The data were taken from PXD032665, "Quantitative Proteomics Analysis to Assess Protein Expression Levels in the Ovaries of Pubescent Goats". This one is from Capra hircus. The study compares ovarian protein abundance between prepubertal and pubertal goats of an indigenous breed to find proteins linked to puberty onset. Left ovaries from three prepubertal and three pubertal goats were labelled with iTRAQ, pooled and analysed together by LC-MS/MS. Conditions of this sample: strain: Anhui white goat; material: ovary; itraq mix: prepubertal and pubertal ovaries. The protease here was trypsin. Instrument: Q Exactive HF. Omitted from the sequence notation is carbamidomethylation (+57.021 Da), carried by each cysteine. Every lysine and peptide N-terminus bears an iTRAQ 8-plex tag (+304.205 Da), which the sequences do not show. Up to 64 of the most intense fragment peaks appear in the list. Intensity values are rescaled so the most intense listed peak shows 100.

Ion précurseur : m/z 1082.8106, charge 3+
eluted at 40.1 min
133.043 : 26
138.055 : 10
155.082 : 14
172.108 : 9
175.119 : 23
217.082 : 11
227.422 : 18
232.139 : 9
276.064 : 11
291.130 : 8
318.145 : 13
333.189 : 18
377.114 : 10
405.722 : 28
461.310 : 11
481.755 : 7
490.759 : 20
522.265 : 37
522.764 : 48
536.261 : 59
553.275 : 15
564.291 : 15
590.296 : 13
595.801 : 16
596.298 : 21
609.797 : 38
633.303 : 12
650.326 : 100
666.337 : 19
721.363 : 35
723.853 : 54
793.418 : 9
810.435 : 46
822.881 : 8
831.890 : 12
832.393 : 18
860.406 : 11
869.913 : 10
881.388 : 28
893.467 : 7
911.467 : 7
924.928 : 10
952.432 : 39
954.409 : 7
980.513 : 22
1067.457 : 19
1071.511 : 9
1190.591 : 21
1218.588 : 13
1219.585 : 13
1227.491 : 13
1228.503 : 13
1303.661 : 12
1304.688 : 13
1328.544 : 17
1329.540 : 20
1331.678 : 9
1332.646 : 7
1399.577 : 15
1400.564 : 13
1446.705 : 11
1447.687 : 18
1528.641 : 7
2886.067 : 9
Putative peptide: RFSDTCFLDTDGQATCDACAPGYTGR
ID confidence: high
PTMs: only the fixed ones; Precursor mass error: -0.6 ppm; Matched intensity: 71%; Bonds covered: 20 of 25; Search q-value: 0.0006; Neutral mass: 3245.410 Da; Order taken from the database: F2-D4, T5-C6, T10-D11, G22-Y23
Annotation:
133.043 imm C(cam)
155.082 internal-PG
175.119 y1
217.082 internal-DT
232.139 y2
276.064 internal-CD
318.145 internal-PGY
333.189 y3
377.114 internal-DTC
405.722 b4++
461.310 b1
536.261 b6++
553.275 y5
609.797 b7++
633.303 y6-NH3
650.326 y6
666.337 b8++
721.363 y7
723.853 b9++
793.418 b4-NH3
810.435 b4
822.881 b11-H2O++
831.890 b11++
832.393 b11++ iso1
860.406 b12++
881.388 y8
893.467 b5-H2O
952.432 y9
1067.457 y10
1071.511 b6
1190.591 a7
1218.588 b7
1219.585 b7 iso1
1227.491 y11
1228.503 y11 iso1
1328.544 y12
1329.540 y12 iso1
1331.678 b8
1399.577 y13
1446.705 b9